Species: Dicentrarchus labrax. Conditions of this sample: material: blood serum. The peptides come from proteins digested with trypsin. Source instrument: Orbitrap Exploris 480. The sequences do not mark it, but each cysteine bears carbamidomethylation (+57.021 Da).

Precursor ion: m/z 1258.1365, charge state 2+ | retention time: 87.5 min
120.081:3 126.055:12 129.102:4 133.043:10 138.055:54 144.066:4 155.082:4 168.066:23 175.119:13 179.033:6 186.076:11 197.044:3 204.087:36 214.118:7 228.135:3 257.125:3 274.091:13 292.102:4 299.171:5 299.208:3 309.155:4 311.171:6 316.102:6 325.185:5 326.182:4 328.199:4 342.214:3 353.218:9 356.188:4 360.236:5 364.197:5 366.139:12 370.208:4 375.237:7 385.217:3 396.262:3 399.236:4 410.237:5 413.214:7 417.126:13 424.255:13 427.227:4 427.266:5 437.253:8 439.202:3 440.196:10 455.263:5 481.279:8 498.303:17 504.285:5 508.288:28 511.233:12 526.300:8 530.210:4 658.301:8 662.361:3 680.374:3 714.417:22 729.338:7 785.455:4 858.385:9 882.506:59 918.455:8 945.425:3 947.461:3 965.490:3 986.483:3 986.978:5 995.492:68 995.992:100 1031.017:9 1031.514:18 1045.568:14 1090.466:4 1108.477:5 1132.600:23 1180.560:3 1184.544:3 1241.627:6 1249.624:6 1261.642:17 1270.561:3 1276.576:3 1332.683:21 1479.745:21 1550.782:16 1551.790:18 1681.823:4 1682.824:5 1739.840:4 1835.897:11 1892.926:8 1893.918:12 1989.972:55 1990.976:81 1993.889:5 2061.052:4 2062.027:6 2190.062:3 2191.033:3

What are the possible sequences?
GVGLGAAPGPGMAFAESYPAPIETVR (99%)

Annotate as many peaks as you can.
995.992 = y19^2 13C, 1990.976 = y19 13C, 995.492 = y19^2, 882.506 = y8, 1989.972 = y19, 508.288 = b7-H2O, 1132.600 = y10, 714.417 = y6, 1479.745 = y13, 1332.683 = y12, 1551.790 = y14 13C, 1031.514 = y20^2 13C, 498.303 = a7, 1261.642 = y11, 1550.782 = y14, 1045.568 = y9, 175.119 = y1, 511.233 = int. PGPGMA, 1893.918 = y18 13C, 1835.897 = y17, 440.196 = int. PGPGM, 1031.017 = y20^2, 526.300 = b7, 918.455 = y17^2, 1892.926 = y18, 437.253 = b6-H2O, 375.237 = y3, 214.118 = b3, 1249.624 = prec-NH3^2, 455.263 = b6, 504.285 = y4, 427.266 = a6, 986.978 = y19-NH3^2, 1682.824 = y15 13C, 299.171 = int. GLGA, 129.102 = a2, 1681.823 = y15, 309.155 = int. PGPG, 155.082 = int. PG, 785.455 = y7, 965.490 = b12, 120.081 = F immonium, 662.361 = b9-H2O, 986.483 = y19-H2O^2, 680.374 = b9, 228.135 = int. GLG

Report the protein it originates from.
Alpha-2-macroglobulin (LOC127362165, A0A8P4G730), residues 722 to 747.

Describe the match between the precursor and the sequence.
Expected m/z 1258.1361; deviation +0.3 ppm.

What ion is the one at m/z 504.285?
At m/z 504.285 the ion is y4, which denotes the last 4 residues (ETVR), charge 1+.

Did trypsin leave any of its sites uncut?
Zero missed sites.